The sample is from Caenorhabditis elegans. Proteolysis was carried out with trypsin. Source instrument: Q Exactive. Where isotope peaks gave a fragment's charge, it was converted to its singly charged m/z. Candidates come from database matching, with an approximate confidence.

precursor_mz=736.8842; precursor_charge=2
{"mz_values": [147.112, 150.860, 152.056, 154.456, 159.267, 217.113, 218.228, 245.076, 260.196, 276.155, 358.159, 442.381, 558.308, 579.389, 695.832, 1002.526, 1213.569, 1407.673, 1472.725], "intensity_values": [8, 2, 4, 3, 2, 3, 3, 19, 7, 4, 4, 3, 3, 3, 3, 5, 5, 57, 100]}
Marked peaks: 147.11 y1 +K, 260.20 y2 +L, 1002.53 y8, 558.31 y9 2+ +I, 245.08 b2 +DE, 358.16 b3 +L, 1213.57 b10
Top hit: DELIAEREQELK, probability 90%
Mods: none
Elemental formula: C62H105N17O24
Theoretical neutral mass: 1471.7518 Da
Mass error: +1.4 ppm
Explained intensity: 21%
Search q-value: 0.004
Source protein: Non-muscle myosin heavy chain II (nmy-2, Q22869)
Residues: 861-872
Species: Caenorhabditis elegans
Order not fixed by the main ion series: D1-E2, A5-E10